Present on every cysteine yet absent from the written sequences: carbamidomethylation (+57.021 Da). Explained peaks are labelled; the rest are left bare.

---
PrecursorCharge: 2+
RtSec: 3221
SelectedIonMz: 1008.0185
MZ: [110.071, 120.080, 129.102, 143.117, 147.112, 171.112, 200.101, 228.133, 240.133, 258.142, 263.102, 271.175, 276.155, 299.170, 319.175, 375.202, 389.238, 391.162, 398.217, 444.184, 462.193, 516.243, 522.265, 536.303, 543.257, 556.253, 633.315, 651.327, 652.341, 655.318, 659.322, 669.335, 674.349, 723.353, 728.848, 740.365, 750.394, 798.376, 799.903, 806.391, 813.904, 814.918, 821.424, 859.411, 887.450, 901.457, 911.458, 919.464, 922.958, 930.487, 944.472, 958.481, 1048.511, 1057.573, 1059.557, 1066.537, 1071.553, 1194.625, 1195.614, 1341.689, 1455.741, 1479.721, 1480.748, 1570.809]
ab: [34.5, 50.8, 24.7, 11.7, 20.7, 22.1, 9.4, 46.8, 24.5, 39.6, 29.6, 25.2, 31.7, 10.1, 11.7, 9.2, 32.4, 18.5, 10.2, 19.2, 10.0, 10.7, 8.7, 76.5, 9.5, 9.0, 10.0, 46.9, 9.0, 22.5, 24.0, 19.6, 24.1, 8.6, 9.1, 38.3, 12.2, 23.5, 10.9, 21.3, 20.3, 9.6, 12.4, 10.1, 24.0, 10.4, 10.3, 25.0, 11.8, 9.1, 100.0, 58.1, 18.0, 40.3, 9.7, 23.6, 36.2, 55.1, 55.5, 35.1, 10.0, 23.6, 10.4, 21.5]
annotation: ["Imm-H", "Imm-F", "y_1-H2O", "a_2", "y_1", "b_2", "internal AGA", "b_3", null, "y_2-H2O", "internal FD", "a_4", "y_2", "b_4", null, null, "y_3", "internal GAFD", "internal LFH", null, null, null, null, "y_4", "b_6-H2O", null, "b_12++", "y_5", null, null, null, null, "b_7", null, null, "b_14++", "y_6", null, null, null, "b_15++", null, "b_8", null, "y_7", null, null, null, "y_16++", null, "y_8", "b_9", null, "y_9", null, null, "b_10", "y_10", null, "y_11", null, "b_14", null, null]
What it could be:
1. VAGAFDLFHIGHVDFLEK | 0.99
Modifications: none; Formula: C96H139N23O25; Theoretical neutral mass: 2014.0312 Da; Bonds covered: 14 of 17; Protein: Ethanolamine-phosphate cytidylyltransferase (PCYT2, Q99447); Species: Homo sapiens; Order not shown by the fragments: V1-A2, F5-L7

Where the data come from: Taxon: Homo sapiens. The peptide ions were fragmented by HCD.